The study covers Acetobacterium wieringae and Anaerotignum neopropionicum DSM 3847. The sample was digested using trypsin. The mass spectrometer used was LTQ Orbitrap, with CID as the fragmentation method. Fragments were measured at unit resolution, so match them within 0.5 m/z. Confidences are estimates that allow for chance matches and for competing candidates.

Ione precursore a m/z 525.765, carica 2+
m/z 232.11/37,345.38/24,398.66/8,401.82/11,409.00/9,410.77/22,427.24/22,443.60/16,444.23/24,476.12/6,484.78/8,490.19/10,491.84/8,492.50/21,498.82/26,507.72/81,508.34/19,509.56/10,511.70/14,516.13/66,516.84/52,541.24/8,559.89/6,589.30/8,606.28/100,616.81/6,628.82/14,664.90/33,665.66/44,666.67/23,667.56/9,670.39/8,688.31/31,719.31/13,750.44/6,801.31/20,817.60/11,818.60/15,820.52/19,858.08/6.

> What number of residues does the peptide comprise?
It contains 9 residues.

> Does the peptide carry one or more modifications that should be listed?
Yes, record oxidation on M6.

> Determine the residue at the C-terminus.
Arginine, written R.

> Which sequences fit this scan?
ETTLNM(ox)LGR
How sure: 99%

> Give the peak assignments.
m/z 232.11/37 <y2>,345.38/24 <y3>,398.66/8 <unassigned>,401.82/11 <unassigned>,409.00/9 <unassigned>,410.77/22 <y7 2+>,427.24/22 <b4-H2O>,443.60/16 <unassigned>,444.23/24 <unassigned>,476.12/6 <unassigned>,484.78/8 <unassigned>,490.19/10 <unassigned>,491.84/8 <unassigned>,492.50/21 <y4>,498.82/26 <unassigned>,507.72/81 <unassigned>,508.34/19 <unassigned>,509.56/10 <unassigned>,511.70/14 <unassigned>,516.13/66 <unassigned>,516.84/52 <prec-H2O 2+>,541.24/8 <b5-H2O>,559.89/6 <unassigned>,589.30/8 <y5-NH3>,606.28/100 <y5>,616.81/6 <unassigned>,628.82/14 <unassigned>,664.90/33 <unassigned>,665.66/44 <unassigned>,666.67/23 <unassigned>,667.56/9 <unassigned>,670.39/8 <unassigned>,688.31/31 <b6-H2O>,719.31/13 <y6>,750.44/6 <unassigned>,801.31/20 <b7-H2O>,817.60/11 <unassigned>,818.60/15 <unassigned>,820.52/19 <y7>,858.08/6 <unassigned>.